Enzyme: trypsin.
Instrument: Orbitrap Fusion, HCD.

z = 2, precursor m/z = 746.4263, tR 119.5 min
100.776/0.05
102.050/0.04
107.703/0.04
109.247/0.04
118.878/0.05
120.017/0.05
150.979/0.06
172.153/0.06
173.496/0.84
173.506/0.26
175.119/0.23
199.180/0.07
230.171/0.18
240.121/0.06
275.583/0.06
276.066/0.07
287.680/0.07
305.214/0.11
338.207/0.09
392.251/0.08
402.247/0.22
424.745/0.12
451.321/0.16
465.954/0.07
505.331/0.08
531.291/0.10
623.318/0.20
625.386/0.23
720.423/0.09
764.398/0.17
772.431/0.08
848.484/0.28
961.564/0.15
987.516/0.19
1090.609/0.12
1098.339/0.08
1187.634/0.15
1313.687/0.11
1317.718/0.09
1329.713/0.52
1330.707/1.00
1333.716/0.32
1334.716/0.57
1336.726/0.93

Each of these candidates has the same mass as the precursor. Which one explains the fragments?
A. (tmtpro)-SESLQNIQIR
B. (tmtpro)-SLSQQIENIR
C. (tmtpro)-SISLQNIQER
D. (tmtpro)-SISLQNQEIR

Candidate B.

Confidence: 99%
Peak assignments: y1 at 175.119, intact tag at 305.214, b1 at 392.251, y3 at 402.247, b2 at 505.331, y4 at 531.291, b4 at 720.423, y6 at 772.431, b5 at 848.484, b6 at 961.564, y8 at 987.516, b7 at 1090.609, b8-NH3 at 1187.634, b9 at 1317.718